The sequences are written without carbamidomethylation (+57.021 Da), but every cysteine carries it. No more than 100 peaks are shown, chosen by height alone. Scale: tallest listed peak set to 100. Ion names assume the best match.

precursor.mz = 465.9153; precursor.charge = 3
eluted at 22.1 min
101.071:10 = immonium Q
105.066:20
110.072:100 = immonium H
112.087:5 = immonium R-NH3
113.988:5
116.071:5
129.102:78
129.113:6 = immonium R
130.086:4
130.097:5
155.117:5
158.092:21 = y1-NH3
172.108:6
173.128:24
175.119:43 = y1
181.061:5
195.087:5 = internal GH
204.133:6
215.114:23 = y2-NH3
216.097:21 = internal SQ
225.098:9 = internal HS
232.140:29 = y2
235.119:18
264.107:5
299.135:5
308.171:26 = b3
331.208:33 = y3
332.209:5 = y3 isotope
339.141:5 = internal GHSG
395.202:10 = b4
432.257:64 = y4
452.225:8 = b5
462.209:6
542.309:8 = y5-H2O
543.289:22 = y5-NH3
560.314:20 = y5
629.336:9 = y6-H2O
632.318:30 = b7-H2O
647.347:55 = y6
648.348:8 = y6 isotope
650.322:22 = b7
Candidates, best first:
- LGHSGPTVSQTVGR | 99%
Formula: C58H98N20O20 | Theoretical neutral mass: 1394.7266 Da | Matched intensity: 75% | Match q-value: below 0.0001 | Observed mass: 1394.724 Da | Residues whose order the peaks leave open: L1-H3, P6-T7

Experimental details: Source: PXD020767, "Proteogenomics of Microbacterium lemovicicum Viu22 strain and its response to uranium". The biological source of the sample is Microbacterium sp. LEw-1055. Conditions of this sample: strain: Viu22. Proteins were cut into peptides with trypsin. Source instrument: Q Exactive HF.